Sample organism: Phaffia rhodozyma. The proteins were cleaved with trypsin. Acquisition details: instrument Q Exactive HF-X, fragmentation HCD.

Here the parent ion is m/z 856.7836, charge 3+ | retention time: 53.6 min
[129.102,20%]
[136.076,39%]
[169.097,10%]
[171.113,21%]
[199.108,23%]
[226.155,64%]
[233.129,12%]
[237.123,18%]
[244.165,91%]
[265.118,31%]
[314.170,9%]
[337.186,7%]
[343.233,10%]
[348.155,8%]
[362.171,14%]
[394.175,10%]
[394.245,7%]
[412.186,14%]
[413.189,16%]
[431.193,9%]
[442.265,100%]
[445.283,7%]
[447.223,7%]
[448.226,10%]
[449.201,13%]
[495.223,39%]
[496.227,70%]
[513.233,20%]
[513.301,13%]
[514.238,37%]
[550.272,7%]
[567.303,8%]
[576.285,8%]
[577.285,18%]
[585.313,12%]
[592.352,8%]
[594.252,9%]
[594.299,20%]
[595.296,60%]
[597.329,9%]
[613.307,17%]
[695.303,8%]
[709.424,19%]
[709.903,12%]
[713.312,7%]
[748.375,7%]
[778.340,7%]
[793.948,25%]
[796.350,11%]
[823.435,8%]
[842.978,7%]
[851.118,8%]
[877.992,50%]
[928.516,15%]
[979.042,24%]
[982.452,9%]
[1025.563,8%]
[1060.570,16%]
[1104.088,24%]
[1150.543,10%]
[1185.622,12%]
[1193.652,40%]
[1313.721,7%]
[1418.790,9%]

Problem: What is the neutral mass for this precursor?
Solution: 2567.329 Da, obtained as 3 × (m/z − 1.00728).

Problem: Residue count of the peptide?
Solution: The peptide is 26 residues long.

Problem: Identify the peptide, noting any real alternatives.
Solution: TPYSYTTPAPAPKPASSAAPVAPPTK
Assignment confidence: highly likely

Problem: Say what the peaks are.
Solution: 442.265 [y4] | 226.155 [int. PK] | 877.992 [y19++] | 1193.652 [y13] | 136.076 [imm(Y)] | 265.118 [int. YT] | 793.948 [y17++] | 979.042 [y21++] | 1104.088 [y23++] | 199.108 [b2] | 171.113 [a2] | 129.102 [y1-H2O] | 709.424 [y7] | 237.123 [int. YT-CO] | 1060.570 [y22++] | 928.516 [y20++] | 362.171 [b3] | 449.201 [b4] | 513.301 [y5] | 1185.622 [y24++] | 709.903 [y15++] | 796.350 [b7-H2O] | 169.097 [int. PA] | 1150.543 [b11] | 597.329 [y13++] | 982.452 [b9] | 594.252 [b5-H2O] | 431.193 [b4-H2O] | 1418.790 [y15] | 348.155 [int. PYS] | 695.303 [b6-H2O] | 1025.563 [y11] | 713.312 [b6] | 337.186 [int. PAPA] | 394.245 [int. PAPK]

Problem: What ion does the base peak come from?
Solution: m/z 442.265 = y4; the last 4 residues (PPTK), charge 1+.

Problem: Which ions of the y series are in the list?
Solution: y4, y5, y7, y11, y13, y15, y17, y19, y20, y21, y22, y23 and y24.

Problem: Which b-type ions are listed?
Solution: b2, b3, b4, b6, b9 and b11.

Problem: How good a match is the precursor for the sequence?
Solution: Error +0.7 ppm vs. calculated m/z 856.7830.